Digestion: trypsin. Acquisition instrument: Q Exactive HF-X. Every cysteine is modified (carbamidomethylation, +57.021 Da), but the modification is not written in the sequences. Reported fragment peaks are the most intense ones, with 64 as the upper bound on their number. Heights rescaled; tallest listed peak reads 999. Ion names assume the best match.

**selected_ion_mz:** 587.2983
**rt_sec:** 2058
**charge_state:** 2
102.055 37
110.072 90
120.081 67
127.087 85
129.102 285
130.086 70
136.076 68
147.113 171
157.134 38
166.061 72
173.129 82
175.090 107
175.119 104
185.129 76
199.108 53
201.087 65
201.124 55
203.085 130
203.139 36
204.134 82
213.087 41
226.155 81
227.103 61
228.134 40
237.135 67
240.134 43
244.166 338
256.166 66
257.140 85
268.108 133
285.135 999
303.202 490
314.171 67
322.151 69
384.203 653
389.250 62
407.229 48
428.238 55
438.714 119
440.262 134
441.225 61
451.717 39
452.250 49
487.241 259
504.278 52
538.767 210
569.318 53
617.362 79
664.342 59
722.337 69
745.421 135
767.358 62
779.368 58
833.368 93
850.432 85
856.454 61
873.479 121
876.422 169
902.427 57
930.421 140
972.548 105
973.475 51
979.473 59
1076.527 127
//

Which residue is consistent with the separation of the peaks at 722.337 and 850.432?
The two peaks differ by 128.095; this matches lysine (K), residue mass 128.095.

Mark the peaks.
y1 at 147.11, y2 at 244.17, y3 at 407.23, y6 at 722.34, y7 at 850.43, y8 at 979.47, y9 at 1076.53, y9^2 at 538.77, b4 at 452.25, b7 at 767.36, b8 at 930.42, y1-H2O at 129.10, y1-NH3 at 130.09, y2-H2O at 226.16, a8 at 902.43, imm E at 102.06, imm Y at 136.08

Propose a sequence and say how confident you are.
PPEKGEEYPK, highly likely, 90%